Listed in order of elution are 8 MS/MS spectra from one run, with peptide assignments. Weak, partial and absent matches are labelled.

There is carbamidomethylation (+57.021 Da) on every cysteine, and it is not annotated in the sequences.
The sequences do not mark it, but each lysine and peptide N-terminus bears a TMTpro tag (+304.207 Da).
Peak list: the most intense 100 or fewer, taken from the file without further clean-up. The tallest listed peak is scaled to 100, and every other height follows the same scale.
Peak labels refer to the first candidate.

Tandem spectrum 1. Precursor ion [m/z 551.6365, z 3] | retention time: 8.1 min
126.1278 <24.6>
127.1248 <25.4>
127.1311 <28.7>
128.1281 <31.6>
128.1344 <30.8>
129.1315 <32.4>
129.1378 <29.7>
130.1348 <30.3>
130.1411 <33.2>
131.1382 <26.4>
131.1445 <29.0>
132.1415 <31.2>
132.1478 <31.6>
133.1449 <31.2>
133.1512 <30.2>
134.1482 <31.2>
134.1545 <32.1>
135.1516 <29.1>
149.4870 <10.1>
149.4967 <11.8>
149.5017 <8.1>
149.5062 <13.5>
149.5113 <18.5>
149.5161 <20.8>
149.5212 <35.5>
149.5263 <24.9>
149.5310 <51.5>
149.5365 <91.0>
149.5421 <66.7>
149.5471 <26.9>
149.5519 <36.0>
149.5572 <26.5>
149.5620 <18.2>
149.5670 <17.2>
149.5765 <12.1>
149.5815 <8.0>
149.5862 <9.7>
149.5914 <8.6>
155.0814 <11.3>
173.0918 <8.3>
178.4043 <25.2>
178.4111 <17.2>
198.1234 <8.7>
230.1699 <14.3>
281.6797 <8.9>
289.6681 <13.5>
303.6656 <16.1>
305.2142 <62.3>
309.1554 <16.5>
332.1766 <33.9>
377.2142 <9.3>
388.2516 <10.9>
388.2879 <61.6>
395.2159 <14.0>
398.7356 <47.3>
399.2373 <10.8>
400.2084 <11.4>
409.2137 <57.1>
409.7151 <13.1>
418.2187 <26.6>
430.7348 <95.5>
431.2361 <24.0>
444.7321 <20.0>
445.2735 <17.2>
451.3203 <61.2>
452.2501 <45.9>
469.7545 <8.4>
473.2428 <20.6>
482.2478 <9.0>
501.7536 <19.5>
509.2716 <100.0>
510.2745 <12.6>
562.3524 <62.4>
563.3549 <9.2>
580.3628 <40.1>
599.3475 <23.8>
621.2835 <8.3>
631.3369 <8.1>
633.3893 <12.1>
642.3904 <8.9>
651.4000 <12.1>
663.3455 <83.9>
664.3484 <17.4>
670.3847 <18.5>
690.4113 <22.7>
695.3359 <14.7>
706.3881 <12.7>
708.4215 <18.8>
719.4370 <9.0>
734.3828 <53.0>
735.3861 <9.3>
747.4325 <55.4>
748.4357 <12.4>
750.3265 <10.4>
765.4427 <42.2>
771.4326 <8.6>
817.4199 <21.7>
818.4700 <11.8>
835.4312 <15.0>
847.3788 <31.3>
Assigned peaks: no ion series assigned
Proposed sequence: none found
Precursor neutral mass: 1651.888 Da

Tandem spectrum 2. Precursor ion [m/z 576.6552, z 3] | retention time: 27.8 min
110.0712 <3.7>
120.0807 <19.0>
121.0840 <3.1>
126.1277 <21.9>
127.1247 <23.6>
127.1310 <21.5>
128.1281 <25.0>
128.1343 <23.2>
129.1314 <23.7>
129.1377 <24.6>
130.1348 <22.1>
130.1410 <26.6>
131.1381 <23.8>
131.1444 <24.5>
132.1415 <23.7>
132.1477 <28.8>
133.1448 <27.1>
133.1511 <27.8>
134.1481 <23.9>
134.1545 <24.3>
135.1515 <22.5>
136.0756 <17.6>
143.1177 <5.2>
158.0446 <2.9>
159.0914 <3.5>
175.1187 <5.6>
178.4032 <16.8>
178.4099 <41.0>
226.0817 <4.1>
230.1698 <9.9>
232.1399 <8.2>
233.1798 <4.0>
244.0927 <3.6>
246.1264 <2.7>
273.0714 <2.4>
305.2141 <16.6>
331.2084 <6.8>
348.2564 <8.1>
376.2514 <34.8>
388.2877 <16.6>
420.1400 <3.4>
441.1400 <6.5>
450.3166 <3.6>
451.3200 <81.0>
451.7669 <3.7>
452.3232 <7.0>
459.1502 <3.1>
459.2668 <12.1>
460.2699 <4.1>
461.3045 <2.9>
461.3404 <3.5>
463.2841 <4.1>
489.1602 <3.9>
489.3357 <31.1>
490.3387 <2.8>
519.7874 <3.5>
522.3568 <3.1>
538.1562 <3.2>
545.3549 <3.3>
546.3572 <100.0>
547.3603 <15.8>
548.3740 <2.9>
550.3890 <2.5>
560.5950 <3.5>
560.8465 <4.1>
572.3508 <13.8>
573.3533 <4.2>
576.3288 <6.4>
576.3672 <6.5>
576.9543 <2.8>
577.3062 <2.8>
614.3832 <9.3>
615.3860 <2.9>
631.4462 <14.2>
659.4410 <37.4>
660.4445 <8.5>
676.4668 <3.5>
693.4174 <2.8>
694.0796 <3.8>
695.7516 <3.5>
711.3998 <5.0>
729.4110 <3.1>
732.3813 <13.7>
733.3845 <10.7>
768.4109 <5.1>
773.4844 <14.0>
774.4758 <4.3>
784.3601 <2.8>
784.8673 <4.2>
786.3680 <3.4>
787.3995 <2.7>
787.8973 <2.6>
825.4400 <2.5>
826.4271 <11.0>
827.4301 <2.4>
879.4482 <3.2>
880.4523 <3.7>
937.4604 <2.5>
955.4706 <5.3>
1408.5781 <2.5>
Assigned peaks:
126.1277,tag reporter
127.1247,tag reporter
127.1310,tag reporter
128.1281,tag reporter
128.1343,tag reporter
129.1314,tag reporter
129.1377,tag reporter
130.1348,tag reporter
130.1410,tag reporter
131.1381,tag reporter
131.1444,tag reporter
132.1415,tag reporter
132.1477,tag reporter
133.1448,tag reporter
133.1511,tag reporter
134.1481,tag reporter
134.1545,tag reporter
135.1515,tag reporter
136.0756,Y immonium
226.0817,int(NE-H2O)
244.0927,int(NE)
305.2141,cleaved tag
348.2564,a1
376.2514,b1
451.3200,y1
452.3232,y1 13C
461.3404,a2
489.3357,b2
490.3387,b2 13C
546.3572,b3
547.3603,b3 13C
614.3832,y2
615.3860,y2 13C
631.4462,a4
659.4410,b4
660.4445,b4 13C
711.3998,y3-H2O
729.4110,y3
773.4844,b5
826.4271,y4
827.4301,y4 13C
937.4604,y5-H2O
955.4706,y5
Proposed sequence: ALGLNEN(-nh3)DYK
Confidence: 90%
Other contenders: -
Chemical formula: C65[13C]14H124N14[15N]4O24
Monoisotopic mass: 1726.9387 Da
Precursor mass error: +2.9 ppm
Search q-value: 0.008
Precursor neutral mass: 1726.944 Da

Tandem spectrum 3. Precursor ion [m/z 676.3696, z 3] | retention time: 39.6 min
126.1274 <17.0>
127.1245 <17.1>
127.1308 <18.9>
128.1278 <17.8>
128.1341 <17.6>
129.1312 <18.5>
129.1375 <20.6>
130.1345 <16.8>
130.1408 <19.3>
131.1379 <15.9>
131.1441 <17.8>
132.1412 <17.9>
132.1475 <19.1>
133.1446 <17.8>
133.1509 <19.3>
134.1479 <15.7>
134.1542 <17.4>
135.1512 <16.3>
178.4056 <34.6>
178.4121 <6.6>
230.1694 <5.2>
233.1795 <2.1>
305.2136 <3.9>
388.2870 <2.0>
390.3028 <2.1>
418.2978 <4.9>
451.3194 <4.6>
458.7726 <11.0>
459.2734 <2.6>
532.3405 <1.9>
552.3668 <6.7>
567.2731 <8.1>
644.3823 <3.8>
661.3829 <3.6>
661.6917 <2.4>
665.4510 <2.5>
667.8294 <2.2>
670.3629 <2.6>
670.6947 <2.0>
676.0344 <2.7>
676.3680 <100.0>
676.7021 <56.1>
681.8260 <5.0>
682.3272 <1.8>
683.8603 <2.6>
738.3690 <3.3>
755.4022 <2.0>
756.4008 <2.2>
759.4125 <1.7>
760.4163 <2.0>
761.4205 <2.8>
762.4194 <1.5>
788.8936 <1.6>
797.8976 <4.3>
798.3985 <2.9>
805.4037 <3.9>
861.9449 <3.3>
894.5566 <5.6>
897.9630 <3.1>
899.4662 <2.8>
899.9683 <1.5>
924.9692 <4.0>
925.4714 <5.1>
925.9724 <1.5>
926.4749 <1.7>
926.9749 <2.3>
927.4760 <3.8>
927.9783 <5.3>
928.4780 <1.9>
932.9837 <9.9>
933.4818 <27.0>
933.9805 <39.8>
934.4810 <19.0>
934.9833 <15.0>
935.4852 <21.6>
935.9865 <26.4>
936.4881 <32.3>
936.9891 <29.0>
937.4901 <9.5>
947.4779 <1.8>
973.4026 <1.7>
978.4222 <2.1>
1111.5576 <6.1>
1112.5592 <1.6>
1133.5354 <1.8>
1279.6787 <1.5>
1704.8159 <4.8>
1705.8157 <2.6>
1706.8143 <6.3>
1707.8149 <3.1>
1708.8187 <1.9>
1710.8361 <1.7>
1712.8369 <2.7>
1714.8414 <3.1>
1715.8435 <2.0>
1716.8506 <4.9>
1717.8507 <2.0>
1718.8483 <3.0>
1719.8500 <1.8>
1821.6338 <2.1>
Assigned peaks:
126.1274,tag reporter
127.1245,tag reporter
127.1308,tag reporter
128.1278,tag reporter
128.1341,tag reporter
129.1312,tag reporter
129.1375,tag reporter
130.1345,tag reporter
130.1408,tag reporter
131.1379,tag reporter
131.1441,tag reporter
132.1412,tag reporter
132.1475,tag reporter
133.1446,tag reporter
133.1509,tag reporter
134.1479,tag reporter
134.1542,tag reporter
135.1512,tag reporter
305.2136,cleaved tag
390.3028,a1
418.2978,b1
451.3194,y1
532.3405,b2
552.3668,y2
661.3829,b3
665.4510,y3
670.3629,precursor-H2O+++
670.6947,precursor-H2O+++ 13C
676.3680,precursor+++
676.7021,precursor+++ 13C
683.8603,y9++
805.4037,y11++
894.5566,y5
1133.5354,b7
1279.6787,y8
Proposed sequence: LNESTFDTQITK with a sodium ion in place of a proton (+21.982 Da) (unlocalised)
Confidence: 40%
Other contenders: -
Precursor neutral mass: 2026.087 Da

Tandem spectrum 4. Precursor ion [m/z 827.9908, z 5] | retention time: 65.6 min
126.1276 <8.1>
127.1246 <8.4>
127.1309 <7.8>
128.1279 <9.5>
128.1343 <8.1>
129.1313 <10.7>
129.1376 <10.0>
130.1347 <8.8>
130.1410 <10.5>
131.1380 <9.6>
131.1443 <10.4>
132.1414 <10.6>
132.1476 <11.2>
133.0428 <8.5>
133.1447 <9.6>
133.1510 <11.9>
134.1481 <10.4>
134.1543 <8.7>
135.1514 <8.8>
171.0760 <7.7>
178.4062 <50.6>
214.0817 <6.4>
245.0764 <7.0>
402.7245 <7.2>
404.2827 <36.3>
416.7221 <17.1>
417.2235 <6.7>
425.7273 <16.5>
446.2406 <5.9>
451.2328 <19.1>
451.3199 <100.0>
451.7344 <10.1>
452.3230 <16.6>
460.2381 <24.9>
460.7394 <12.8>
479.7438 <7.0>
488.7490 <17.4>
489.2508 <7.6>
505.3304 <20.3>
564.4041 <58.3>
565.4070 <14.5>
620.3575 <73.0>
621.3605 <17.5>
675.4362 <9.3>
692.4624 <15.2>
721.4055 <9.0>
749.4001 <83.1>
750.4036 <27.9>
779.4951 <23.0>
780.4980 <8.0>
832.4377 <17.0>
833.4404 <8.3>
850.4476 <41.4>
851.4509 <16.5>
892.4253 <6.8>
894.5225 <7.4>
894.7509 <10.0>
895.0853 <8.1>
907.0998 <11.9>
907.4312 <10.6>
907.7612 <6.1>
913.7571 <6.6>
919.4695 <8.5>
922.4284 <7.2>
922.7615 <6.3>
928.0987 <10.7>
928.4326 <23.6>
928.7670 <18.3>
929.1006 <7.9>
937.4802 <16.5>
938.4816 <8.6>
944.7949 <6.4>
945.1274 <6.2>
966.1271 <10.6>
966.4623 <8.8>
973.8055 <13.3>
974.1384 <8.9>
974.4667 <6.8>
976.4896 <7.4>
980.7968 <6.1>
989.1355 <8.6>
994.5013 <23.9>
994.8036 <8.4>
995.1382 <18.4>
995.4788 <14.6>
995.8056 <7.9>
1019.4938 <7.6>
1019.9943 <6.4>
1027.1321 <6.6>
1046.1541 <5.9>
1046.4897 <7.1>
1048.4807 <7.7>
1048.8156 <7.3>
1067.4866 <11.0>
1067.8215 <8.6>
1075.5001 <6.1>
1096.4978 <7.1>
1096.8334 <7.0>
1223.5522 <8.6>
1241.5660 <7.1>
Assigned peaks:
126.1276,tag reporter
127.1246,tag reporter
127.1309,tag reporter
128.1279,tag reporter
128.1343,tag reporter
129.1313,tag reporter
129.1376,tag reporter
130.1347,tag reporter
130.1410,tag reporter
131.1380,tag reporter
131.1443,tag reporter
132.1414,tag reporter
132.1476,tag reporter
133.0428,C(cam) immonium
133.1447,tag reporter
133.1510,tag reporter
134.1481,tag reporter
134.1543,tag reporter
135.1514,tag reporter
245.0764,int(DE)
404.2827,b1
451.3199,y1
452.3230,y1 13C
505.3304,b2
564.4041,y2
565.4070,y2 13C
620.3575,b3
621.3605,b3 13C
675.4362,y3-NH3
692.4624,y3
721.4055,a4
749.4001,b4
750.4036,b4 13C
779.4951,y4
780.4980,y4 13C
832.4377,b5-H2O
833.4404,b5-H2O 13C
850.4476,b5
851.4509,b5 13C
894.5225,y5
919.4695,b6-H2O
928.0987,y22+++
928.4326,y22+++ 13C
928.7670,y22+++ 13C2
929.1006,y22+++ 13C3
937.4802,b6
938.4816,b6 13C
976.4896,b7-H2O
994.5013,b7
994.8036,y24+++
995.1382,y24+++ 13C
995.4788,y24+++ 13C2
995.8056,y24+++ 13C3
1019.4938,y16++
1019.9943,y16++ 13C
1223.5522,b9-H2O
1241.5660,b9
Proposed sequence: VTDETSGCSLTCAQFHPDGLIFGTGTM(ox)DSQIK with a calcium ion in place of two protons (+37.947 Da); the site is not settled
Confidence: 85%
Other contenders: -
Precursor neutral mass: 4134.918 Da

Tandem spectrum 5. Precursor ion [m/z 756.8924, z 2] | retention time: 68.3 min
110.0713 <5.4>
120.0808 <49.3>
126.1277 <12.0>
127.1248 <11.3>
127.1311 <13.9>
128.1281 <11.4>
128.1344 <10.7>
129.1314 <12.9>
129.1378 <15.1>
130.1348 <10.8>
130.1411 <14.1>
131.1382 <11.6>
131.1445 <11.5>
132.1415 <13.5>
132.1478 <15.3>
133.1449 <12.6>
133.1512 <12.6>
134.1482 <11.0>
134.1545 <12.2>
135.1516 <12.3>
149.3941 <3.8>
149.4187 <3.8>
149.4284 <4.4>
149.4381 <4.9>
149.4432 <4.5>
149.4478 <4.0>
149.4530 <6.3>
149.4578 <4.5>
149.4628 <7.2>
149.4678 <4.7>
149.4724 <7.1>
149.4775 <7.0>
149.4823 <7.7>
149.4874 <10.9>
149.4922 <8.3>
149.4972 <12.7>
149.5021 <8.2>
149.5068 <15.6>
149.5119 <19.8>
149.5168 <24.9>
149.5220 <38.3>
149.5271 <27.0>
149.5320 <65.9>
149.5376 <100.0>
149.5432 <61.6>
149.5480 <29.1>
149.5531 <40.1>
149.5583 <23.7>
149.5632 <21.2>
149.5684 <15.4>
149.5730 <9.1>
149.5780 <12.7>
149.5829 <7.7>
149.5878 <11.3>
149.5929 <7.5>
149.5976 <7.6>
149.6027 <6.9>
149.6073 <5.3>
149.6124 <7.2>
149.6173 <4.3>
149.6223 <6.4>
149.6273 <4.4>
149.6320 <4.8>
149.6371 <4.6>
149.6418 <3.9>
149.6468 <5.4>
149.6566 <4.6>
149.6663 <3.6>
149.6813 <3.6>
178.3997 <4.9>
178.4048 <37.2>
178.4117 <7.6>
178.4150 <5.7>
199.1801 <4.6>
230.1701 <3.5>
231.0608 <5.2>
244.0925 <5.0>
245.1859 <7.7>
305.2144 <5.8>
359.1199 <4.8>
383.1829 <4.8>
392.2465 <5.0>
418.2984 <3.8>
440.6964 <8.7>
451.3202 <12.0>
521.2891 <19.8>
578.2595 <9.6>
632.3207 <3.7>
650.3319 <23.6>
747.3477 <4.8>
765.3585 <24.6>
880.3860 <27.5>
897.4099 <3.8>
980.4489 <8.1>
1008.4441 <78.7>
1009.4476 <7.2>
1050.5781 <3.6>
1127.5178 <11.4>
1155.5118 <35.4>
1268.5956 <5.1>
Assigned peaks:
120.0808,F immonium
126.1277,tag reporter
127.1248,tag reporter
127.1311,tag reporter
128.1281,tag reporter
128.1344,tag reporter
129.1314,tag reporter
129.1378,tag reporter
130.1348,tag reporter
130.1411,tag reporter
131.1382,tag reporter
131.1445,tag reporter
132.1415,tag reporter
132.1478,tag reporter
133.1449,tag reporter
133.1512,tag reporter
134.1482,tag reporter
134.1545,tag reporter
135.1516,tag reporter
245.1859,y2
305.2144,cleaved tag
359.1199,int(DDQ)
392.2465,b1
521.2891,b2
632.3207,b3-H2O
650.3319,b3
747.3477,b4-H2O
765.3585,b4
880.3860,b5
980.4489,a6
1008.4441,b6
1009.4476,b6 13C
1127.5178,a7
1155.5118,b7
1268.5956,b8
Proposed sequence: SEEDDQFIIL
Confidence: 99%
Other contenders: -
Chemical formula: C61[13C]7H106N12[15N]2O24
Monoisotopic mass: 1511.7680 Da
Precursor mass error: +1.5 ppm
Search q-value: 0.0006
Precursor neutral mass: 1511.770 Da

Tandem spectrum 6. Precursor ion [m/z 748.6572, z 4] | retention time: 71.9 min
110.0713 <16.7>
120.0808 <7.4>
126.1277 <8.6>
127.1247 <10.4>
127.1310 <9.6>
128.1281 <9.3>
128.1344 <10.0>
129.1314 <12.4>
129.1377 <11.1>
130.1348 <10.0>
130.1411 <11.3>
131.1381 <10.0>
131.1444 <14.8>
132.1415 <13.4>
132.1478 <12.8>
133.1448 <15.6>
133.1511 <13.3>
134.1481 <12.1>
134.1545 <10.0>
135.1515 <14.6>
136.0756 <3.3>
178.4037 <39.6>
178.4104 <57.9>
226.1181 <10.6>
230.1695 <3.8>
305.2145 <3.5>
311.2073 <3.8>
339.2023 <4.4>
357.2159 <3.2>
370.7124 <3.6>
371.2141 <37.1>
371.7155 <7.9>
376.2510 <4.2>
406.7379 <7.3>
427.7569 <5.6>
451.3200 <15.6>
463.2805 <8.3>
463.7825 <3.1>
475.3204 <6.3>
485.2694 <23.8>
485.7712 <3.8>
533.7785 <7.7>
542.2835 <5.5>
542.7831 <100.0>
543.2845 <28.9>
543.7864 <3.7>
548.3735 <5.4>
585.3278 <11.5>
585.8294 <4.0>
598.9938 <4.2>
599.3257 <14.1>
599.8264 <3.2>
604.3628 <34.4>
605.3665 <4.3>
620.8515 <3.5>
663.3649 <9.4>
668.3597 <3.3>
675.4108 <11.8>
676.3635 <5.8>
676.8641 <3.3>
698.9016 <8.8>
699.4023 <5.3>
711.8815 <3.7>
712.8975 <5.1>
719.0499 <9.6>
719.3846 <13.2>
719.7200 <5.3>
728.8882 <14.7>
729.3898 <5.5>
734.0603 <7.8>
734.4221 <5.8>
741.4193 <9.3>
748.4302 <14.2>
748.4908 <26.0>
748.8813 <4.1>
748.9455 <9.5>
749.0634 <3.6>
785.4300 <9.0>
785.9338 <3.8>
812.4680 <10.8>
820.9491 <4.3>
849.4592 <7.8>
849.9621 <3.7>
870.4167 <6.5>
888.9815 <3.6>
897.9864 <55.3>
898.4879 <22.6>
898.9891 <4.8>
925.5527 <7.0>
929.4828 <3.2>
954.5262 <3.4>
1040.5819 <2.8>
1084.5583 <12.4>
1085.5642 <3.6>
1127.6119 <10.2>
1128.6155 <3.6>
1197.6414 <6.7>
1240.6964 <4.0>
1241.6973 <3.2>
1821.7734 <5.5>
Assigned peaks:
110.0713,H immonium
126.1277,tag reporter
127.1247,tag reporter
127.1310,tag reporter
128.1281,tag reporter
128.1344,tag reporter
129.1314,tag reporter
129.1377,tag reporter
130.1348,tag reporter
130.1411,tag reporter
131.1381,tag reporter
131.1444,tag reporter
132.1415,tag reporter
132.1478,tag reporter
133.1448,tag reporter
133.1511,tag reporter
134.1481,tag reporter
134.1545,tag reporter
135.1515,tag reporter
226.1181,int(PGA)
305.2145,cleaved tag
339.2023,int(LPGA)
371.2141,b4++
371.7155,b4++ 13C
376.2510,b1
406.7379,y4++
427.7569,b5++
451.3200,y1
463.2805,y5++
463.7825,y5++ 13C
475.3204,b2
485.2694,b6++
485.7712,b6++ 13C
533.7785,b7-H2O++
542.7831,b7++
543.2845,b7++ 13C
543.7864,b7++ 13C2
598.9938,y14+++
599.3257,b8++
599.8264,b8++ 13C
604.3628,b3
605.3665,b3 13C
620.8515,y8++
675.4108,y3
676.3635,b10++
676.8641,b10++ 13C
711.8815,b11++
728.8882,y10++
729.3898,y10++ 13C
741.4193,b4
785.4300,y11++
785.9338,y11++ 13C
812.4680,y4
820.9491,y12++
849.4592,y13++
849.9621,y13++ 13C
888.9815,y14-H2O++
897.9864,y14++
898.4879,y14++ 13C
898.9891,y14++ 13C2
925.5527,y5
954.5262,y15++
1040.5819,y6
1084.5583,b7
1085.5642,b7 13C
1127.6119,y7
1128.6155,y7 13C
1197.6414,b8
1240.6964,y8
1241.6973,y8 13C
Proposed sequence: AVEHLDDLPGALSELSDLHAH(ox)K
Confidence: 70%
Other contenders: -
Precursor neutral mass: 2990.600 Da

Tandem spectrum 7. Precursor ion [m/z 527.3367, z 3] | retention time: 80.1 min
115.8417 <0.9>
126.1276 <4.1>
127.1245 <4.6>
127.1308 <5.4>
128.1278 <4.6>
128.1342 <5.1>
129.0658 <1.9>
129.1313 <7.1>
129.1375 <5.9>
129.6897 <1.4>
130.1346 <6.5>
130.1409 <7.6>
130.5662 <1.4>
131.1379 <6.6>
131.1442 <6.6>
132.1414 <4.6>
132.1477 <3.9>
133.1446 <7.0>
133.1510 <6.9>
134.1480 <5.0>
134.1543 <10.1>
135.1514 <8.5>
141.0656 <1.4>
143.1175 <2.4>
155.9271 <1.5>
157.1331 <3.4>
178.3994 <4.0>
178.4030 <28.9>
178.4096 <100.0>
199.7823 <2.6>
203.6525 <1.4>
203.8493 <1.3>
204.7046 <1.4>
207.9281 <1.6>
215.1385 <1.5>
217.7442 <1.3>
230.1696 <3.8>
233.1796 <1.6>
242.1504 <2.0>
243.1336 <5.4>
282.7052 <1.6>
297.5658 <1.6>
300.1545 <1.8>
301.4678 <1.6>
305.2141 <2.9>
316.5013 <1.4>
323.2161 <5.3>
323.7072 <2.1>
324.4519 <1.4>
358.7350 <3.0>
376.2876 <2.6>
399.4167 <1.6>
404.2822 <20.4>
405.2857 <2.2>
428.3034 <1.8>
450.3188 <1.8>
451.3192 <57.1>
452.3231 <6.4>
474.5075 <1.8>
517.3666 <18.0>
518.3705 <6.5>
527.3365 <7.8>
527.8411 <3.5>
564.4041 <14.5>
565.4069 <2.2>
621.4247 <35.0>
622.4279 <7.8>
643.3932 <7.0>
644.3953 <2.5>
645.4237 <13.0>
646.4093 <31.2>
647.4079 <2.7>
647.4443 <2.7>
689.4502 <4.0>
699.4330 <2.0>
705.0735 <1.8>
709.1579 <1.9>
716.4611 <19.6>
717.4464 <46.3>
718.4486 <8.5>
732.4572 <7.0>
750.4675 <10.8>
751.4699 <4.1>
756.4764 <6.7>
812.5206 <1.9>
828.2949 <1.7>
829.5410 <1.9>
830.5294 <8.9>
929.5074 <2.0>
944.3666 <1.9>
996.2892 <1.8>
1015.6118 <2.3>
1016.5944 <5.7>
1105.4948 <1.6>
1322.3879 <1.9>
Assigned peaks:
126.1276,tag reporter
127.1245,tag reporter
127.1308,tag reporter
128.1278,tag reporter
128.1342,tag reporter
129.1313,tag reporter
129.1375,tag reporter
130.1346,tag reporter
130.1409,tag reporter
131.1379,tag reporter
131.1442,tag reporter
132.1414,tag reporter
132.1477,tag reporter
133.1446,tag reporter
133.1510,tag reporter
134.1480,tag reporter
134.1543,tag reporter
135.1514,tag reporter
215.1385,int(LQ(deam)-CO)
243.1336,int(LQ(deam))
282.7052,y2++
300.1545,int(LEG)
305.2141,cleaved tag
376.2876,a1
404.2822,b1
405.2857,b1 13C
451.3192,y1
452.3231,y1 13C
517.3666,b2
518.3705,b2 13C
527.3365,precursor+++
564.4041,y2
565.4069,y2 13C
621.4247,y3
622.4279,y3 13C
646.4093,b3
647.4079,b3 13C
689.4502,a4
699.4330,b4-H2O
717.4464,b4
718.4486,b4 13C
732.4572,y4-H2O
750.4675,y4
751.4699,y4 13C
812.5206,b5-H2O
830.5294,b5
1016.5944,b7
Proposed sequence: VLQ(deam)ALEGLK
Confidence: 80%
Other contenders: -
Precursor neutral mass: 1578.988 Da

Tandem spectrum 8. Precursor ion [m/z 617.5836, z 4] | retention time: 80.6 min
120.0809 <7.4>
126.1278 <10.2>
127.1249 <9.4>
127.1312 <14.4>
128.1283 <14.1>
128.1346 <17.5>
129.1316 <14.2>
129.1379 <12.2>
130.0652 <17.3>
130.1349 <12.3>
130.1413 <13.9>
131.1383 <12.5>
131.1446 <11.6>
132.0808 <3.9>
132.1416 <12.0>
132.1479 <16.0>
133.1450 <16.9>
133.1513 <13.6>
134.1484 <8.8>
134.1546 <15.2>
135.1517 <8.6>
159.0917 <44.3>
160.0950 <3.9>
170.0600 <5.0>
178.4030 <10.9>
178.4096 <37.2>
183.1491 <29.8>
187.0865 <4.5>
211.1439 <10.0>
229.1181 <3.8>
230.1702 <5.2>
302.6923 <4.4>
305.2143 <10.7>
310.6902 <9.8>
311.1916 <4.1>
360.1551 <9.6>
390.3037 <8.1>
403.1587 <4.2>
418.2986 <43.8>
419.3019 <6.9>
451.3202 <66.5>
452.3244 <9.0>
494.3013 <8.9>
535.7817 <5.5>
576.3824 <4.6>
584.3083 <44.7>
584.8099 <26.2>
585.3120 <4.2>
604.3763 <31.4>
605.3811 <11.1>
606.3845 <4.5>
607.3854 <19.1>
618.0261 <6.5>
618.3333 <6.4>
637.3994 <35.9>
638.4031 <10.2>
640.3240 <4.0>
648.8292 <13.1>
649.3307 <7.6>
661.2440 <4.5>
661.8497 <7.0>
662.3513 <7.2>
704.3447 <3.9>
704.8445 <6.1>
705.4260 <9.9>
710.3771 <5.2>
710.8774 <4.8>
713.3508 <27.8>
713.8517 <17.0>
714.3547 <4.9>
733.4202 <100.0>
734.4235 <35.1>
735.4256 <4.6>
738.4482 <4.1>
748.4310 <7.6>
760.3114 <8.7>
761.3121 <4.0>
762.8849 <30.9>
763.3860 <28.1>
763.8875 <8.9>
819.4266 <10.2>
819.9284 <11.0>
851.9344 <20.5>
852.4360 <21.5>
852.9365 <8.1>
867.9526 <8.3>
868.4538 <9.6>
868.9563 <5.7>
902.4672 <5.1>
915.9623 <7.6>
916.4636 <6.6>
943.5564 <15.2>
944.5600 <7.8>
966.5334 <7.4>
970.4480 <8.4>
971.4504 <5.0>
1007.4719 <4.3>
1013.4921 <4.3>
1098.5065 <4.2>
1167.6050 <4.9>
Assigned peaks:
126.1278,tag reporter
127.1249,tag reporter
127.1312,tag reporter
128.1283,tag reporter
128.1346,tag reporter
129.1316,tag reporter
129.1379,tag reporter
130.1349,tag reporter
130.1413,tag reporter
131.1383,tag reporter
131.1446,tag reporter
132.1416,tag reporter
132.1479,tag reporter
133.1450,tag reporter
133.1513,tag reporter
134.1484,tag reporter
134.1546,tag reporter
135.1517,tag reporter
159.0917,W immonium
160.0950,W immonium 13C
183.1491,int(PL-CO)
211.1439,int(PL)
229.1181,int(VE)
305.2143,cleaved tag
310.6902,y2-NH3++
311.1916,y2-NH3++ 13C
390.3037,a1
403.1587,int(PPAD(na))
418.2986,b1
419.3019,b1 13C
451.3202,y1
452.3244,y1 13C
535.7817,y6++
576.3824,a2
584.3083,y7++
584.8099,y7++ 13C
585.3120,y7++ 13C2
604.3763,b2
605.3811,b2 13C
606.3845,b2 13C2
637.3994,y2
638.4031,y2 13C
648.8292,y8++
649.3307,y8++ 13C
704.3447,y9-H2O++
704.8445,y9-NH3++
705.4260,a3
713.3508,y9++
713.8517,y9++ 13C
714.3547,y9++ 13C2
733.4202,b3
734.4235,b3 13C
735.4256,b3 13C2
748.4310,y3-NH3
762.8849,y10++
763.3860,y10++ 13C
763.8875,y10++ 13C2
819.4266,y11++
819.9284,y11++ 13C
867.9526,y12++
868.4538,y12++ 13C
868.9563,y12++ 13C2
902.4672,y4
943.5564,b5
944.5600,b5 13C
1167.6050,y7
Proposed sequence: LWEPLVEEPPADQWK and a sodium ion in place of a proton (+21.982 Da), position not fixed by the fragments
Confidence: 90%
Other contenders: -
Precursor neutral mass: 2466.305 Da

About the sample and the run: The sample comes from Homo sapiens. Protease for the digest: trypsin. Tandem mass spectra were obtained on Orbitrap Fusion Lumos by means of HCD fragmentation.